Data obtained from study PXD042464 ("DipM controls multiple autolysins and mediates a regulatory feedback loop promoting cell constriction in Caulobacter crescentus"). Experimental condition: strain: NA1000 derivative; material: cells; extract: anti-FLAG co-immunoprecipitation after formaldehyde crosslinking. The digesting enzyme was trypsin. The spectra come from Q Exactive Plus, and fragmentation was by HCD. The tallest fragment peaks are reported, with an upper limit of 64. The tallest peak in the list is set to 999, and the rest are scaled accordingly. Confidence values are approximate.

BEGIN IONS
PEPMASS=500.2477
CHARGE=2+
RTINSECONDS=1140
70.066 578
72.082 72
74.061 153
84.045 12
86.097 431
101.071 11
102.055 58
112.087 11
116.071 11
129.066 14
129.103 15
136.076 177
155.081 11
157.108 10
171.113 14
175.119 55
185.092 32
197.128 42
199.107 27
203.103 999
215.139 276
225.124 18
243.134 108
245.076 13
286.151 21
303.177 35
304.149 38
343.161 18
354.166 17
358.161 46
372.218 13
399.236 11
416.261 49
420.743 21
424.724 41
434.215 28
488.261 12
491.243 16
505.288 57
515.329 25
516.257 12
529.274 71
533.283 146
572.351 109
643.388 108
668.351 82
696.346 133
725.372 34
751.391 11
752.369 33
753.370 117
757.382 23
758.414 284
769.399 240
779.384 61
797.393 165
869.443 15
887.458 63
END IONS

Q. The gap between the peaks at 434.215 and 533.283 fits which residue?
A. The spacing of 99.068 matches valine (V), whose residue mass is 99.068.

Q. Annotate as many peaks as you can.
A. 203.103: y2 +PS, 304.149: y3 +T, 434.215: b4, 533.283: b5 +V, 696.346: b6 +Y, 797.393: b7 +T, 185.092: y2-H2O, 516.257: b5-NH3, 779.384: b7-H2O, 505.288: a5, 668.351: a6, 769.399: a7, 491.243: prec-H2O++, 171.113: internal TP-CO, 199.107: internal TP, 70.066: immonium P, 72.082: immonium V, 74.061: immonium T, 112.087: immonium R-NH3, 136.076: immonium Y

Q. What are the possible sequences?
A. RGGYVYTPS, probability 98%

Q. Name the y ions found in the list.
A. y2 and y3.

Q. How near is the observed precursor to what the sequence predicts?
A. m/z calculated: 500.2483. Resulting error: -1.3 ppm.

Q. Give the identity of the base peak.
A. The ion y2 accounts for m/z 203.103: the last 2 residues (PS), charge 1+.

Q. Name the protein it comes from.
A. Soluble lytic murein transglycosylase SdpA (sdpA, A0A0H3C7P1), residues 680 to 688.